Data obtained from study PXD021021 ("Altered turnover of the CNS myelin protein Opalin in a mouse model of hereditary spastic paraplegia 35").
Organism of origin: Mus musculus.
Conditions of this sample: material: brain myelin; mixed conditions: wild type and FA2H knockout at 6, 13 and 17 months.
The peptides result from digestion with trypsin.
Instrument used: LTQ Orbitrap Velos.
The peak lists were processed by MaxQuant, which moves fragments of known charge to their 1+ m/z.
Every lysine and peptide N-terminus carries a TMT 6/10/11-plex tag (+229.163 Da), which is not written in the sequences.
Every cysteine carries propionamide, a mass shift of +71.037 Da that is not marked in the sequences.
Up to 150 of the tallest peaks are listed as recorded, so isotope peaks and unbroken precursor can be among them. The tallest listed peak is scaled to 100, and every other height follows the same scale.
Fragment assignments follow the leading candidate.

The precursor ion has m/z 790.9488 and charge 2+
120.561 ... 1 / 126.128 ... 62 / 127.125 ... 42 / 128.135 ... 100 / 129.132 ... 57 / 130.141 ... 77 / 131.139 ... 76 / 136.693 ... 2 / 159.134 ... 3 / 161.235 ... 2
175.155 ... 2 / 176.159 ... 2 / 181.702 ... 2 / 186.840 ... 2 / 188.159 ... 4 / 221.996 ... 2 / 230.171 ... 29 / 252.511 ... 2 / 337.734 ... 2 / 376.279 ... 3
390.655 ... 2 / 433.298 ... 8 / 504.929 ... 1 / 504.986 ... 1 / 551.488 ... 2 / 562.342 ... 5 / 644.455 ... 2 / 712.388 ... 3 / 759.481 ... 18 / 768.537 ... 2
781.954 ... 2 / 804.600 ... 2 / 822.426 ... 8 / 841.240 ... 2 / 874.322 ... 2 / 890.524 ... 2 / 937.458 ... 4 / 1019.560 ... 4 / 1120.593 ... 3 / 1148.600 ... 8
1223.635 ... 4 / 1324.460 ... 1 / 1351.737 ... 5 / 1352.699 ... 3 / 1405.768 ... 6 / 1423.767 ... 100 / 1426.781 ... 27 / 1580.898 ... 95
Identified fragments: 126.128 (reporter), 127.125 (reporter), 128.135 (reporter), 129.132 (reporter), 130.141 (reporter), 131.139 (reporter), 230.171 (tag ion), 376.279 (y1), 433.298 (y2), 562.342 (y3), 644.455 (b2), 759.481 (b3), 781.954 (p-18^2), 822.426 (y5), 890.524 (b4), 937.458 (y6), 1019.560 (b5), 1148.600 (b6), 1580.898 (p)
Interpretation: GKDMEEGK
Confidence: 99%
Molecular formula: C59[13C]12H120N13[15N]3O21S; Intensity explained: 76%; Bonds covered: 6 of 7; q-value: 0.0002; From protein: Neural cell adhesion molecule 1 (Ncam1, P13595); Residues: 759-766; Measured neutral mass: 1579.883 Da; Residues whose order the peaks leave open: G1-K2